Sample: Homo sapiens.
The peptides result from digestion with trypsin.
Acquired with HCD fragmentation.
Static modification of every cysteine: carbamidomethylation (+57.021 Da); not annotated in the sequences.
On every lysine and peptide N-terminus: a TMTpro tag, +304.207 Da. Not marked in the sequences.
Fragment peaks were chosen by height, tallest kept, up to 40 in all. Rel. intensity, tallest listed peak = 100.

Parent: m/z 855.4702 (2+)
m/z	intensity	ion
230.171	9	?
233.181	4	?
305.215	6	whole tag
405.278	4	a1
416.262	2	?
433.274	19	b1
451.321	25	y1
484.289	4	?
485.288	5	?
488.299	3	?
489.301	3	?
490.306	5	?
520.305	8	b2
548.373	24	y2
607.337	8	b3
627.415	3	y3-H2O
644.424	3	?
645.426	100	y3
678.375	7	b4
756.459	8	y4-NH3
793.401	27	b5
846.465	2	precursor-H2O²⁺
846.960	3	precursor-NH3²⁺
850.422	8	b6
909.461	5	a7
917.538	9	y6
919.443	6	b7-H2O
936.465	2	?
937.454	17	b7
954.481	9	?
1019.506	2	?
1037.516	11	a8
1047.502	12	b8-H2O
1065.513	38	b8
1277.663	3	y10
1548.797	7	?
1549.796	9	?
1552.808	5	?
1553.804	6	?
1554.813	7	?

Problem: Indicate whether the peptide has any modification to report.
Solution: No, nothing to report.

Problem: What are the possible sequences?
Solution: QSSADGSQPPK [0.99]